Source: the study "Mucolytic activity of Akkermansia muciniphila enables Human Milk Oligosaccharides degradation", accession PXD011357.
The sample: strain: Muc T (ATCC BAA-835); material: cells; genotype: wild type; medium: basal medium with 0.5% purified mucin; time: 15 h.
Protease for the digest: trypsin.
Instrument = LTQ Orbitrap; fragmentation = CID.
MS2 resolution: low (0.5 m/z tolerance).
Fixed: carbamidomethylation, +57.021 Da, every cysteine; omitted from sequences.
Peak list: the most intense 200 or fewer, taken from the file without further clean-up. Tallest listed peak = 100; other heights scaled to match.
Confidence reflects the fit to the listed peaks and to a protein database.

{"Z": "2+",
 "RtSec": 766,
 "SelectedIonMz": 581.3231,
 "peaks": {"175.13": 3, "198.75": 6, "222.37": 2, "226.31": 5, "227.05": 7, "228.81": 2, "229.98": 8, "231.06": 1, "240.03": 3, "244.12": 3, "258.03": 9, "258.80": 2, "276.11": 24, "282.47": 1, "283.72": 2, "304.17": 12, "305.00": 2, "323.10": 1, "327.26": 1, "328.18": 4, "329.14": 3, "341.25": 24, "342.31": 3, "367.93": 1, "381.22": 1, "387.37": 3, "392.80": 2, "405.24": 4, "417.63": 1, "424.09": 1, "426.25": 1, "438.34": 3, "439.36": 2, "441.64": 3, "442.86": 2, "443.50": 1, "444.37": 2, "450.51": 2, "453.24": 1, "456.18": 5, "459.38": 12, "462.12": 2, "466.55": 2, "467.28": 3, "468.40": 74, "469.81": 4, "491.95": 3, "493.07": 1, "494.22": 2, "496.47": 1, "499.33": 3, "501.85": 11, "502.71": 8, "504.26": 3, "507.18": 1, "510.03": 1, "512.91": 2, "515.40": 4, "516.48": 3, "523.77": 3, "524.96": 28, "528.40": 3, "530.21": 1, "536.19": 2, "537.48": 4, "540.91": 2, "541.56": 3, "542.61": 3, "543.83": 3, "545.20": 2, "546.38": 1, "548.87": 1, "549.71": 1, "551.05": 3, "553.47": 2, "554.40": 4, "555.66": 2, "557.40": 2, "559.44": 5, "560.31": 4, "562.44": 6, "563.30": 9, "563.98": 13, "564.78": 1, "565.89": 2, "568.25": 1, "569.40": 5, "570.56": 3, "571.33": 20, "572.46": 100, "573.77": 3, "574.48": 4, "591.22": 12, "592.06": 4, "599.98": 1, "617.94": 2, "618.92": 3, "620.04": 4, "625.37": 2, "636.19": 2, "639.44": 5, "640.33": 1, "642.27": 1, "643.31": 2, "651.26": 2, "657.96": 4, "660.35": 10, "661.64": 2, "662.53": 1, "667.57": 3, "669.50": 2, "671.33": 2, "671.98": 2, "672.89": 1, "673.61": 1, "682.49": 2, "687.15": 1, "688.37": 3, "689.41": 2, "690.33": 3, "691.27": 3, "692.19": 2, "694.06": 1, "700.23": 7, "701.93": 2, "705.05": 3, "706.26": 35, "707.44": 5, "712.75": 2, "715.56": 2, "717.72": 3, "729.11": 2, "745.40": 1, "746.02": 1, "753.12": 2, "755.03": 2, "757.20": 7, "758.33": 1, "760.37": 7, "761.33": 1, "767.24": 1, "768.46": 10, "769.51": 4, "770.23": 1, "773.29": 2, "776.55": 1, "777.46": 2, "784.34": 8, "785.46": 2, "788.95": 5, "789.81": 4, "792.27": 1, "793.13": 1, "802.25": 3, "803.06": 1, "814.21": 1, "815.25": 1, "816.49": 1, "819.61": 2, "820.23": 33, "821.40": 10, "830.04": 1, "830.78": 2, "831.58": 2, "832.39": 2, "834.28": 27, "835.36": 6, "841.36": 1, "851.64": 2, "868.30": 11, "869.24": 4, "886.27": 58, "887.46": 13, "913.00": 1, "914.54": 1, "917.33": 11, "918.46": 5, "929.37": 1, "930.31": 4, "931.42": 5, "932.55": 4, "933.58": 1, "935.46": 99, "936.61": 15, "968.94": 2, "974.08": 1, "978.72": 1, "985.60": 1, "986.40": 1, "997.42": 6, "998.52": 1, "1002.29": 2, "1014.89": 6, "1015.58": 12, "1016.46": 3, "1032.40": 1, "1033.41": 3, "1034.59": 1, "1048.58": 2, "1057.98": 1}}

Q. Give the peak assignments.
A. y2 at 276.11, y3 at 405.24, y4 at 504.26, y5 at 591.22, y6 at 706.26, y7 at 834.28, y8 at 935.46, y8 2+ at 468.40, y9 2+ at 524.96, b2 at 227.05, b3 at 328.18, b4 at 456.18, b5 at 571.33, b8 at 886.27, b9 at 1015.58, y2-H2O at 258.03, y8-H2O at 917.33, y8-H2O 2+ at 459.38, b4-H2O at 438.34, b9-H2O at 997.42, prec-H2O 2+ at 572.46, y5 13C at 592.06, y6 13C at 707.44, y7 13C at 835.36, b8 13C at 887.46, y8 13C at 936.61, b9-H2O 13C at 998.52, b9 13C at 1016.46

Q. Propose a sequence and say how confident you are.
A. LLTKDSVEEK [confident]